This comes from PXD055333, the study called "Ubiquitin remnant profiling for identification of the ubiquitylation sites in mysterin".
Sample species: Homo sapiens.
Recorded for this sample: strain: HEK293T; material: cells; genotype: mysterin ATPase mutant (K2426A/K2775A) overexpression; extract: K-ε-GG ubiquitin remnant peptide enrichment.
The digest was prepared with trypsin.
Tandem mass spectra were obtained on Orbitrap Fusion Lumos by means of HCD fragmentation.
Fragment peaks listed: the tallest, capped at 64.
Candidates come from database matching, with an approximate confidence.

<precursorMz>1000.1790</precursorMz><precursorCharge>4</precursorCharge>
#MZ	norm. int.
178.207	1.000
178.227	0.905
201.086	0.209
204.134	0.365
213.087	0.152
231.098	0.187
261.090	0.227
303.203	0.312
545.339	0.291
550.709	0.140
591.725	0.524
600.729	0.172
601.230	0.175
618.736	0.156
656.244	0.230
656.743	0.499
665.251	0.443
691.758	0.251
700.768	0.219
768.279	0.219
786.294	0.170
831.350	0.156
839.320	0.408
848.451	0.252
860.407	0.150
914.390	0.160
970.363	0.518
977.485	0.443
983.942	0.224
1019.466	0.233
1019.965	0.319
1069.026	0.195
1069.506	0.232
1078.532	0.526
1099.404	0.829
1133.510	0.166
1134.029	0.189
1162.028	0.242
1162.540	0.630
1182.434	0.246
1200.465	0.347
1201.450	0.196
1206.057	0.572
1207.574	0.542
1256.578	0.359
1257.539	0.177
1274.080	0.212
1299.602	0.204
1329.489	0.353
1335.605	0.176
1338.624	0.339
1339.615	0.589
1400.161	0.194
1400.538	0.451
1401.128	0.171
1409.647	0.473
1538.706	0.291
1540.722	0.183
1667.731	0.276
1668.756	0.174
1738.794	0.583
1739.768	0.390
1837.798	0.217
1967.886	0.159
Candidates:
1. AEDGHEEAMETEASTSGEVAEVAEEAMETESSEK(gg)VGK (near certain)
PTMs: a diglycine remnant of ubiquitin on K34
Elemental formula: C159H253N43O73S2
Theoretical neutral mass: 3996.6848 Da
Intensity explained: 63%
From protein: E3 ubiquitin-protein ligase RNF213 (RNF213, Q63HN8)
What each peak is: 201.086 b2 | 204.134 y2 | 213.087 int. ET-H2O | 231.098 int. ET | 261.090 int. ME | 303.203 y3 | 545.339 y4 | 591.725 b11-H2O++ | 600.729 b11++ | 601.230 b11++ M+1 | 656.244 b12-H2O++ | 665.251 b12++ | 691.758 b13-H2O++ | 700.768 b13++ | 768.279 b7 | 839.320 b8 | 848.451 y7 | 970.363 b9 | 977.485 y8 | 983.942 y17++ | 1019.466 y18++ | 1019.965 y18++ M+1 | 1078.532 y9 | 1099.404 b10 | 1133.510 y20++ | 1162.028 y21++ | 1162.540 y21++ M+1 | 1182.434 b11-H2O | 1200.465 b11 | 1207.574 y10 | 1299.602 y24++ | 1329.489 b12 | 1338.624 y11 | 1400.538 b13 | 1409.647 y12 | 1538.706 y13 | 1667.731 y14 | 1738.794 y15